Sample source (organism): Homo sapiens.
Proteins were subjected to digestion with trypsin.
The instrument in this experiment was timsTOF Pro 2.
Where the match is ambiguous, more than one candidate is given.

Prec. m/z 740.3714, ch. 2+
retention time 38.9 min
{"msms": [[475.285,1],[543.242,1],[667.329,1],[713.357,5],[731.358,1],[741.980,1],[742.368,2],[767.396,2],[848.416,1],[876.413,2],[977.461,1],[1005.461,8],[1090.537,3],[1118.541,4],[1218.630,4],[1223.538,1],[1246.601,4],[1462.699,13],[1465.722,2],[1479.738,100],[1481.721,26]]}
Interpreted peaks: p = 1479.738 | b9 = 1005.461 | b7 = 713.357 | b11 = 1246.601 | b10 = 1118.541 | b8 = 876.413 | y6 = 767.396 | a9 = 977.461 | p-H2O 2+ = 731.358 | b5 = 543.242 | y4 = 475.285 | b12 2+ = 667.329
First choice: RAAEDAVYELQSK (0.99)
Mods: none | Share of listed intensity explained: 72% | Cleavages seen: 7 of 12 | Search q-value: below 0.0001 | From protein: Envoplakin (EVPL, Q92817) | Organism: Homo sapiens | Observed mass: 1478.728 Da